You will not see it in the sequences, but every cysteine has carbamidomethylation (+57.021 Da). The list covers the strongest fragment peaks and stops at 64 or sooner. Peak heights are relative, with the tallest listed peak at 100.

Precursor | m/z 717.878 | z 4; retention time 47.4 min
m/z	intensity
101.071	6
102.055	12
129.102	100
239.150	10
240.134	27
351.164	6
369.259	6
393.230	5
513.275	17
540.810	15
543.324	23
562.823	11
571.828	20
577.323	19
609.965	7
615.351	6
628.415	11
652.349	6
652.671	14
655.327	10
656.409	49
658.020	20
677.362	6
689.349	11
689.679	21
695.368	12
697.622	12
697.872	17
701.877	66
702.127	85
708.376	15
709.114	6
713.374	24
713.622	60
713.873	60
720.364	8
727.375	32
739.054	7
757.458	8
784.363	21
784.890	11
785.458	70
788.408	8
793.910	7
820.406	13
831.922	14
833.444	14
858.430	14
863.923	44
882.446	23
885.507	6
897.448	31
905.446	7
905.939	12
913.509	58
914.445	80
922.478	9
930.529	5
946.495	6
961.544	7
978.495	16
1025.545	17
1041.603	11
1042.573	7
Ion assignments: 655.327 is y5, 784.363 is y6 +E, 897.448 is y7 +I, 1025.545 is y8 +K, 513.275 is y8++, 577.323 is y9++ +K, 727.375 is y12++ +GNE, 784.890 is y13++ +D, 820.406 is y14++ +A, 863.923 is y15++ +S, 914.445 is y16++ +T, 609.965 is y16+++, 978.495 is y17++ +K, 652.671 is y17+++, 369.259 is b3 +RVI, 543.324 is b5 +SS, 656.409 is b6 +I, 785.458 is b7 +E, 393.230 is b7++, 913.509 is b8 +Q, 1041.603 is b9 +K, 571.828 is b10++ +T, 615.351 is b11++ +S, 708.376 is b13++ +AD, 793.910 is b15++ +GN, 858.430 is b16++ +E, 922.478 is b17++ +K, 658.020 is b18+++ +K, 720.364 is y6-CH4SO, 961.544 is y8-CH4SO, 788.408 is y14-CH4SO++, 831.922 is y15-CH4SO++, 882.446 is y16-CH4SO++, 905.446 is y16-H2O++, 905.939 is y16-NH3++, 946.495 is y17-CH4SO++, 239.150 is b2-NH3, 562.823 is b10-H2O++, 628.415 is a6, 757.458 is a7, 701.877 is parent-CH4SO++++, 713.374 is parent-H2O++++, 713.622 is parent-NH3++++, 101.071 is immonium Q, 102.055 is immonium E, 702.127 is parent-CH4SO++++ isotope, 713.873 is parent-NH3++++ isotope
ID: RVISSIEQKTSADGNEKKIEM[Oxidation]VRAY
Est. probability: 99%
Modified residues: oxidation on M21
Elemental formula: C121H206N36O42S
Intensity explained: 80%
Bond coverage: 16 of 24
Protein match: 14-3-3 protein gamma (YWHAG, P61981)
Observed mass: 2867.483 Da
Order not fixed by the main ion series: R1-I3, G14-N15, M21-Y25

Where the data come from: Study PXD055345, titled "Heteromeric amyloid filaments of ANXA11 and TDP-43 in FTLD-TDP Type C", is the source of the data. Material from Homo sapiens was analysed. Experimental condition: material: prefrontal cortex, sarkosyl-insoluble filament extract; clinical group: FTLD-TDP type C; extract: sarkosyl-insoluble, chymotrypsin digest; fraction: 4. Proteins were digested with chymotrypsin. Run on Q Exactive Plus, fragmented with HCD.